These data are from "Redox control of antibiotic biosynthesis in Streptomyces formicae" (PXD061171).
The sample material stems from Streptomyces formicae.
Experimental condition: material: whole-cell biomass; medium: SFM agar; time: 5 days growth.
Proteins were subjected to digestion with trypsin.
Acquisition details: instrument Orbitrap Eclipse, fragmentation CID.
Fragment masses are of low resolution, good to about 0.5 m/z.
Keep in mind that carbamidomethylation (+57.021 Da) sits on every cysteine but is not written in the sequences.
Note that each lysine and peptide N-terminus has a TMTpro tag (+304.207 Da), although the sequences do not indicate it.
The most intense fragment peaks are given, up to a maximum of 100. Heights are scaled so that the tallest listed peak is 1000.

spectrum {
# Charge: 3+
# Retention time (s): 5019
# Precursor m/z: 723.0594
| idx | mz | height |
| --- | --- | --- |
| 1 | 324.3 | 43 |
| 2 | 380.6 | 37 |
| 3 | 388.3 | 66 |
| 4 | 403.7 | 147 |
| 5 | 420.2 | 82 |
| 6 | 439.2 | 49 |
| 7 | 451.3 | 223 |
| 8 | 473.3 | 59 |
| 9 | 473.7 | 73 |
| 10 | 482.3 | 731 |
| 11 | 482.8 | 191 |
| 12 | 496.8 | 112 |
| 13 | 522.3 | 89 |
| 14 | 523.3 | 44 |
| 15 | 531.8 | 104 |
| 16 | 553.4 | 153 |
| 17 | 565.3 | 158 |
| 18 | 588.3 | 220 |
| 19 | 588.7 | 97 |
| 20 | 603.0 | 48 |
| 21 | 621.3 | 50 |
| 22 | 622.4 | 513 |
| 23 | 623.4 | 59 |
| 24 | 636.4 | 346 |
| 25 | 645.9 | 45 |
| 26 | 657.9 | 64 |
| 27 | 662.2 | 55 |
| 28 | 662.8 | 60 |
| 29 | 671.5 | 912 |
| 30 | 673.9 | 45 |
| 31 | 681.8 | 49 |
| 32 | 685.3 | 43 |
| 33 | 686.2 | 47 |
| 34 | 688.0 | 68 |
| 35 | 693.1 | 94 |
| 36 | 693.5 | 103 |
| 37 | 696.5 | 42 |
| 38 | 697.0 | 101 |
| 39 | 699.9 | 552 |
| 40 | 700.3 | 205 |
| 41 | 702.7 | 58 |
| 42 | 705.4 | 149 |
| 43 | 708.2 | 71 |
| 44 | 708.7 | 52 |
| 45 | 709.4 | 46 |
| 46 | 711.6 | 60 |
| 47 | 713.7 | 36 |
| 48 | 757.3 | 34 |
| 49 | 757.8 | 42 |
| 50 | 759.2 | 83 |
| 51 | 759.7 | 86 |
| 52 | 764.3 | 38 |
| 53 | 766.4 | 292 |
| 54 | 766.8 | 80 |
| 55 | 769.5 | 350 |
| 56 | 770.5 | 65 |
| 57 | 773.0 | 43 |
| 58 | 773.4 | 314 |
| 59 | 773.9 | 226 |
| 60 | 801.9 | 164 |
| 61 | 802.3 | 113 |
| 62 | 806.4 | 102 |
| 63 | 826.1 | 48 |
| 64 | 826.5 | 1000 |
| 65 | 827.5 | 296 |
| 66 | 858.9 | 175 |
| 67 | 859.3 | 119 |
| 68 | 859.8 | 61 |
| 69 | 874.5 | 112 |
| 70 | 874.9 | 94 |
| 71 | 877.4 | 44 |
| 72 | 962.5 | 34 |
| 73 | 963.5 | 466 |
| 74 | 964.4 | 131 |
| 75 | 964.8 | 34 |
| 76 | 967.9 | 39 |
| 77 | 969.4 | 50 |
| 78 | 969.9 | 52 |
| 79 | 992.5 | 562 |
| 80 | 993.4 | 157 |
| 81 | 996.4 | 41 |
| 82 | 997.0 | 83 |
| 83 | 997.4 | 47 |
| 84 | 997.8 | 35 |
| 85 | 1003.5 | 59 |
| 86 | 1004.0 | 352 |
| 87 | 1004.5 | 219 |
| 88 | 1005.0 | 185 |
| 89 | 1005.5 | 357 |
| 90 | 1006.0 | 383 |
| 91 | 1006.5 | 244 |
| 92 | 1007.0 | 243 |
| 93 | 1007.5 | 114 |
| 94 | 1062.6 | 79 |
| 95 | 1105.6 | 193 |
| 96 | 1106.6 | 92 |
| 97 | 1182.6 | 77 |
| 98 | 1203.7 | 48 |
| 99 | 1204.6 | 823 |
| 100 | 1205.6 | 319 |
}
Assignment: DTDGLADLVHGFGNK
P(correct): 0.99
Modified residues: only the fixed ones; Molecular formula: C83[13C]14H153N21[15N]4O30; Precursor error: -0.1 ppm; Share of listed intensity explained: 62%; Cleavages seen: 13 of 14; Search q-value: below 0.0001; Protein: Uncharacterized protein (KY5_1143c, A0A291Q353); Residues: 264-278; Organism: Streptomyces formicae; Order not fixed by the main ion series: T2-D3
Assignments: y5 at 826.5, b10^2 at 671.5, b9 at 1204.6, y6^2 at 482.3, b7 at 992.5, b11^2 at 699.9, y3 at 622.4, y6 at 963.5, y4 at 769.5, b3 at 636.4, b9 13C at 1205.6, b12^2 at 773.4, y5 13C at 827.5, y12^2 at 766.4, y1 at 451.3, y8^2 at 588.3, b8 at 1105.6, b14^2 at 858.9, b13^2 at 801.9, y2 at 565.3, b7 13C at 993.4, b8^2 at 553.4, y6 13C at 964.4, y14^2 at 874.5, b7^2 at 496.8, y7^2 at 531.8, b4 at 693.5, b5 at 806.4, b8 13C at 1106.6, b1 at 420.2, y7 at 1062.6, y4 13C at 770.5, y3 13C at 623.4, y9^2 at 645.9, b6 at 877.4